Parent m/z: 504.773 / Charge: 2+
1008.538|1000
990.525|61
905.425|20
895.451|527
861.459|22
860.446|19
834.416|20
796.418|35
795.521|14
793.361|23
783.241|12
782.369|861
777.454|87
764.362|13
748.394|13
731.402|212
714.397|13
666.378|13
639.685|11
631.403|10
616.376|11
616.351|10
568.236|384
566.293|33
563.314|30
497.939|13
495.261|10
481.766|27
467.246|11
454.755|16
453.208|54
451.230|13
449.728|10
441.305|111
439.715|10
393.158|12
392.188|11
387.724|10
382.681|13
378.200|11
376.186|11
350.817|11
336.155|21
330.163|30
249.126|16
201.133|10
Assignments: 453.208 -> y3+ +YDR; 568.236 -> y4+ +D; 782.369 -> y5+ +K[+86.0368]; 895.451 -> y6+ +L; 441.305 -> b3+ +ILK[+86.0368]; 834.416 -> b6+ +DYD; 764.362 -> y5-H2O+; 382.681 -> y5-H2O++; 439.715 -> y6-NH3++; 1008.538 -> parent+; 330.163 -> int. K[+86.0368]D
Best match: ILK[+86.0368]DYDR
Probability correct: 90%
PTMs: hydroxyisobutyrylation on K3; Elemental formula: C45H73N11O15; Calculated monoisotopic mass: 1007.5288 Da; Explained intensity: 78%; Bonds covered: 5 of 6; Protein: Centrin-3 (Cetn3, O35648); Location: 69-75; Precursor neutral mass: 1007.531 Da; Order taken from the database: Y5-D6

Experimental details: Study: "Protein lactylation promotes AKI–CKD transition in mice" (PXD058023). The sample is from Mus musculus. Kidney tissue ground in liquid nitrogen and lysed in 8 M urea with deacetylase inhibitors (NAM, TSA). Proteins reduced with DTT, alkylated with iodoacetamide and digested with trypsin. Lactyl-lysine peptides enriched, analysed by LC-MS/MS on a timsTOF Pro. Conditions of this sample: material: kidney. Cleavage enzyme: trypsin. MS instrument: timsTOF Pro. These are deconvoluted peaks, so an ion of higher charge, the precursor included, can appear at its 1+ m/z.